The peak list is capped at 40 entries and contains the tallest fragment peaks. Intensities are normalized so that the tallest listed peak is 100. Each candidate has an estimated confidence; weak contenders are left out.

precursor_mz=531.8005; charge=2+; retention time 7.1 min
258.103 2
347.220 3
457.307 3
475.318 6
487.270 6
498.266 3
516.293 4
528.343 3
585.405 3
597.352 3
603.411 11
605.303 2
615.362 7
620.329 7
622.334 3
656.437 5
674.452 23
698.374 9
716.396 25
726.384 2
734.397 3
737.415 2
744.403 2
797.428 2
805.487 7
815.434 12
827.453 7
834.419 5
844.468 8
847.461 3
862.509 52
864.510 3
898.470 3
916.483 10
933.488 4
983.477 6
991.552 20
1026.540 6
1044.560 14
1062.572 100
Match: AEGMAKKVTK
Posterior probability: 0.99
PTMs: none; Share of listed intensity explained: 67%; Bond coverage: 9 of 9; From protein: Histone H1.10 (H1-10, Q92522); Measured neutral mass: 1061.586 Da
Peak identities:
b3 258.103
y3 347.220
y4-H2O 457.307
y4 475.318
y9-H2O++ 487.270
y5-H2O 585.405
y5 603.411
y6-H2O 656.437
y6 674.452
b8-H2O 797.428
y7 805.487
b8 815.434
y8 862.509
b9-H2O 898.470
b9 916.483
y9 991.552
p 1062.572

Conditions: The sample originates from Homo sapiens. The sample: material: pleural effusion cells; clinical group: epithelioid malignant pleural mesothelioma; extract: HLA class I peptides (W6/32 immunoprecipitation). No protease was added before measurement. Acquisition was done on Bruker Daltonics timsTOF series.